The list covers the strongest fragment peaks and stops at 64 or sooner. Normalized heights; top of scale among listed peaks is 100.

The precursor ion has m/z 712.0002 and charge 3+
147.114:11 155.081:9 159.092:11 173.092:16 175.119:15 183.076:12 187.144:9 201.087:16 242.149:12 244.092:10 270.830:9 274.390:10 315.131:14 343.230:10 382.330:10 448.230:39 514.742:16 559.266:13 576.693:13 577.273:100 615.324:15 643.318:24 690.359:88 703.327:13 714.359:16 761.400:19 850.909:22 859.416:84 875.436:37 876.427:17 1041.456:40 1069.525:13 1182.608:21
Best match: EATDPRPYEAENAIESWR, 90%
Mods: none; Monoisotopic mass: 2132.9763 Da; Mass error: +1.2 ppm; Protein match: F-actin-capping protein subunit alpha-2 (Capza2, P47754); Taxon: Mus musculus; Precursor neutral mass: 2132.979 Da
Identified fragments:
* 577.273 = y4
* 690.359 = y5
* 859.416 = y14^2
* 1041.456 = b9-18
* 448.230 = y3
* 875.436 = y7
* 643.318 = int PRPYE
* 850.909 = y14-17^2
* 761.400 = y6
* 714.359 = int PRPYEA
* 173.092 = a2
* 201.087 = b2
* 175.119 = y1
* 315.131 = int AEN
* 559.266 = y4-18
* 183.076 = b2-18
* 159.092 = immonium W
* 244.092 = int EN

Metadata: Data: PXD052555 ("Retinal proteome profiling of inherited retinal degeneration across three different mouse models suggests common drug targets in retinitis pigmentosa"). Biological source: Mus musculus. Recorded for this sample: material: retina; genotype: wild type; health: healthy; time: postnatal day 38; setting: dark rearing to postnatal day 28, then cyclic light rearing for 9 days; sex: female. Cleaved with trypsin. Spectra were acquired by HCD fragmentation; the instrument was Q Exactive.